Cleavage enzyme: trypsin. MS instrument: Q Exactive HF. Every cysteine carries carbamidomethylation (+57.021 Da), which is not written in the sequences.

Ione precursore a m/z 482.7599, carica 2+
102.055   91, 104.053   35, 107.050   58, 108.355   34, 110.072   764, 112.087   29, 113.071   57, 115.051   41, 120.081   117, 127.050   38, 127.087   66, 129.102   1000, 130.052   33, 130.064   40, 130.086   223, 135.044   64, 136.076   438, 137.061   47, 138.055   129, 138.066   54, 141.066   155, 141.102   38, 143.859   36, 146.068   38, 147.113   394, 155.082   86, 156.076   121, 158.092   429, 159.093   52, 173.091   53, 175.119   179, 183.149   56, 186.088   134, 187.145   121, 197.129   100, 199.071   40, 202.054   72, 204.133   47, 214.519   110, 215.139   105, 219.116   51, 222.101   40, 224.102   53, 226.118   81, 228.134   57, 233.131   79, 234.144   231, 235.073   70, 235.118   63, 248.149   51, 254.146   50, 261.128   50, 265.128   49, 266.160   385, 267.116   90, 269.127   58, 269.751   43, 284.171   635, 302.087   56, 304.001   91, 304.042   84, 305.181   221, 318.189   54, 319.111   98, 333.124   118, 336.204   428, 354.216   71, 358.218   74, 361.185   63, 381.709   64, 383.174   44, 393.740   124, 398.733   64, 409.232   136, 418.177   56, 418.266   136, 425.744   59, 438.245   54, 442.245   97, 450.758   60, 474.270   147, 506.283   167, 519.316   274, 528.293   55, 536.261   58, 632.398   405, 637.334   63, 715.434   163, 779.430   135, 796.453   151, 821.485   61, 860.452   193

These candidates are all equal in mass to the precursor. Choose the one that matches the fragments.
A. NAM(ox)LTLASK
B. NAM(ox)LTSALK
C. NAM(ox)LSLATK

A: NAM(ox)LTLASK. Matched ions (b and y): 10 for A, 8 for B and 7 for C.

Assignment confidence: almost certain
Marked peaks:
- 104.053: M immonium
- 129.102: y(1)-H2O
- 130.086: y(1)-NH3
- 147.113: y(1)
- 158.092: a(2)
- 186.088: b(2)
- 234.144: y(2)
- 269.127: b(3)-CH4SO
- 305.181: y(3)
- 333.124: b(3)
- 381.709: y(7)-NH3++
- 393.740: y(8)-CH4SO++
- 418.266: y(4)
- 425.744: y(8)++
- 450.758: p-CH4SO++
- 519.316: y(5)
- 632.398: y(6)
- 715.434: y(7)-CH4SO
- 779.430: y(7)